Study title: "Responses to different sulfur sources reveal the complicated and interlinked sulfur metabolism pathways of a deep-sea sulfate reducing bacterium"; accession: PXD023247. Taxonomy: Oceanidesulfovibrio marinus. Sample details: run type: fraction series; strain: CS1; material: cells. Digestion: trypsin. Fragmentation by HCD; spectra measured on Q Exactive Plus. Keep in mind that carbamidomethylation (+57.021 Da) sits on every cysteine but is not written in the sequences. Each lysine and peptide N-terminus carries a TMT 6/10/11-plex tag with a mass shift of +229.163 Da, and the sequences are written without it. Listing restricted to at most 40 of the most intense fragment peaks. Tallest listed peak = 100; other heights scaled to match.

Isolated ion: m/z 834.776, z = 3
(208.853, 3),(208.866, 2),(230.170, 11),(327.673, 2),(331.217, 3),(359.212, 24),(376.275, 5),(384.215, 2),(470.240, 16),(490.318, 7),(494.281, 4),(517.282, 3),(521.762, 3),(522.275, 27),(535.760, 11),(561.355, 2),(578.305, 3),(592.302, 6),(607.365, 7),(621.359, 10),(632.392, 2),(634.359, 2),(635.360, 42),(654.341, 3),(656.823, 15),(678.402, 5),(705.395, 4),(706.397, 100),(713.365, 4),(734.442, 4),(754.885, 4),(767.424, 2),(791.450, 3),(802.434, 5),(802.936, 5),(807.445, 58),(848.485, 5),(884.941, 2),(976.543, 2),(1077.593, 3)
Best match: ATDHIGDMIELTQNLMNK, 99%
Modifications: only the fixed ones | Calculated monoisotopic mass: 2501.3024 Da | Source protein: Cysteine--tRNA ligase (cysS, A0ABX6NER0) | Protein positions: 113-130 | Species: Oceanidesulfovibrio marinus | Measured neutral mass: 2501.306 Da
Peak labels: intact tag = 230.17; b4(2+) = 327.67; y4-NH3(2+) = 359.21; y1 = 376.28; b5(2+) = 384.22; b7(2+) = 470.24; y2 = 490.32; b3 = 517.28; b8(2+) = 535.76; b9(2+) = 592.30; y3 = 621.36; b4 = 654.34; b10(2+) = 656.82; b11(2+) = 713.37; y4 = 734.44; b12-H2O(2+) = 754.89; b5 = 767.42; y5 = 848.49; b14(2+) = 884.94; y6 = 976.54; y7 = 1077.59